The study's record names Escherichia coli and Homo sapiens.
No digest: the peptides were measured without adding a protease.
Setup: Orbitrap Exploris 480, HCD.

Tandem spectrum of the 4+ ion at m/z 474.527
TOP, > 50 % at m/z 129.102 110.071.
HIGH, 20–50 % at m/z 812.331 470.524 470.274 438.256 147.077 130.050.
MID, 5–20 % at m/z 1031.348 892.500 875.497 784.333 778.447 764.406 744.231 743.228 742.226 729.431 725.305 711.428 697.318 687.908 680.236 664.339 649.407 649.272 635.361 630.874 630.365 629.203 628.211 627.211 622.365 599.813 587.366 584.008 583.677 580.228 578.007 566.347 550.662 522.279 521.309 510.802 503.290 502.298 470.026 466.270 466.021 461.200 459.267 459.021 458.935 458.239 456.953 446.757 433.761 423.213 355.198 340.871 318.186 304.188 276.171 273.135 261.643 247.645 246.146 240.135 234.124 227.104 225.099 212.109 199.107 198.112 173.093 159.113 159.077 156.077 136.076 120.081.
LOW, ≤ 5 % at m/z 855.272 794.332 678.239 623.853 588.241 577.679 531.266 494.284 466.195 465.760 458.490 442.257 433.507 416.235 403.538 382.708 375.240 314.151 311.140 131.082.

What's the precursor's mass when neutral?
It comes to 1894.079 Da, via (m/z − 1.00728) × 4.

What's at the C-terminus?
Residue: glutamine (Q).

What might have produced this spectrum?
1) HREVIEKKPEKFKVQ | 0.99

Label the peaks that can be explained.
110.071 → immonium H
147.077 → y1
130.050 → y1-NH3
470.274 → precursor-NH3++++
470.524 → precursor-NH3++++ iso1
438.256 → y7++
522.279 → b4
261.643 → b4++
875.497 → y7
764.406 → b6
892.500 → b7
120.081 → immonium F
521.309 → y4
212.109 → b3++
630.874 → y10++
649.407 → y5
584.008 → b14+++ iso1
502.298 → y8++
510.802 → b8++
340.871 → b8+++
635.361 → b5
246.146 → y2
318.186 → b5++
583.677 → b14+++
729.431 → int PEKFKV
550.662 → b13+++
199.107 → int PE-CO
630.365 → int PEKFK
227.104 → int PE
470.026 → precursor-H2O++++
687.908 → b11++
276.171 → int KF
458.935 → b11+++
566.347 → y9++
423.213 → b3
446.757 → b7++
355.198 → int KPE
778.447 → y6
622.365 → y10-NH3++
623.853 → b10++
494.284 → a4
382.708 → b6++
375.240 → int FKV
416.235 → b10+++

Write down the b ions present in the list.
b3, b4, b5, b6, b7, b8, b10, b11, b13 and b14.

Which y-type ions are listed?
y1, y2, y4, y5, y6, y7, y8, y9 and y10.

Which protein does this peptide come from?
Phosphatidate phosphatase LPIN1 (LPIN1, Q14693, Homo sapiens), residues 764 to 778.